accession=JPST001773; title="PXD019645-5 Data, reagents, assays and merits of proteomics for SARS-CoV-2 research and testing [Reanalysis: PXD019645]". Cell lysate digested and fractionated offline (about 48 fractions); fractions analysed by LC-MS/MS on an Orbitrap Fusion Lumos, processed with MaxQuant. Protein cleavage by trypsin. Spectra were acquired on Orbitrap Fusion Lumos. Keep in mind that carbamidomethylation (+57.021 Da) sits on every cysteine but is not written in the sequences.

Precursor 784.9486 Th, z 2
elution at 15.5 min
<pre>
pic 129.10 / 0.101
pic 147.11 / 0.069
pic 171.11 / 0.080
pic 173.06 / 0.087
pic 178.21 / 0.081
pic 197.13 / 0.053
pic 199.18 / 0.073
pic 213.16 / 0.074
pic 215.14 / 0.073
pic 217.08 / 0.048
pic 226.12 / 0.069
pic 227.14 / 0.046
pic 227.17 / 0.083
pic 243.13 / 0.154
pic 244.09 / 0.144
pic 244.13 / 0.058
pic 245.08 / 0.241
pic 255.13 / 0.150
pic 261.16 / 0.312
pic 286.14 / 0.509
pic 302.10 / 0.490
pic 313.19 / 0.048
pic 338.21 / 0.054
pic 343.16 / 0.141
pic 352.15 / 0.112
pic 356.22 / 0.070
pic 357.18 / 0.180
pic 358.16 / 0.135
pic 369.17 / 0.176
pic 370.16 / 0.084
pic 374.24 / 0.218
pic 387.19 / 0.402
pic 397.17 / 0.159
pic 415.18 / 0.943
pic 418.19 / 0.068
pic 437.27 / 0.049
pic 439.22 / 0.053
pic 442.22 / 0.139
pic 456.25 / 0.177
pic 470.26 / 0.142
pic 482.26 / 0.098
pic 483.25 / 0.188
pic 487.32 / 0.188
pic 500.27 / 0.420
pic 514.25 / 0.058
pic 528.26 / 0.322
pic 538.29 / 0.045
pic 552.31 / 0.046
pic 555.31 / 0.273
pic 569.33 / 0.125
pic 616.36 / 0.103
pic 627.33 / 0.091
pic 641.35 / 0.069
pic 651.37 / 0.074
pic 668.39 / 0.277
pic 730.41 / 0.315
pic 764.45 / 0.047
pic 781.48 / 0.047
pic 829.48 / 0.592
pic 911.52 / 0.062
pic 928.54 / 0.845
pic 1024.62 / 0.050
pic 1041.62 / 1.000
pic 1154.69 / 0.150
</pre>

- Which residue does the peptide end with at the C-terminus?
  K (lysine).

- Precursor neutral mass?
  Taking the proton mass 1.00728 off the m/z and then multiplying by 2 gives 1567.883 Da.

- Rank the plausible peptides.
  #1 IGDEIIVVNELLNK (confidence 99%)

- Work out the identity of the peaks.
    129.10 y1-H2O
  147.11 y1
  171.11 b2
  173.06 internal GD
  199.18 internal II-CO
  213.16 internal IV
  215.14 internal EI-CO
  217.08 internal DE-CO
  227.17 internal II
  243.13 internal EI
  244.09 internal NE
  244.13 y2-NH3
  245.08 internal DE
  261.16 y2
  286.14 b3
  302.10 internal GDE
  313.19 internal VVN
  338.21 internal EII-H2O
  343.16 internal VNE
  356.22 internal EII
  357.18 internal NEL
  358.16 internal DEI
  374.24 y3
  387.19 a4
  397.17 b4-H2O
  415.18 b4
  456.25 internal VNEL
  470.26 internal NELL
  487.32 y4
  500.27 a5
  528.26 b5
  616.36 y5
  641.35 b6
  730.41 y6
  829.48 y7
  911.52 y8-NH3
  928.54 y8
  1041.62 y9

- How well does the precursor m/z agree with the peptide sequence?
  Calculation gives m/z 784.9483, hence an error of +0.3 ppm.

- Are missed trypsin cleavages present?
  No missed cleavages.

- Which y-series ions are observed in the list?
  y1, y2, y3, y4, y5, y6, y7, y8 and y9.

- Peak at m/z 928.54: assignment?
  It is y8 at m/z 928.54: the last 8 residues (VVNELLNK), charge 1+.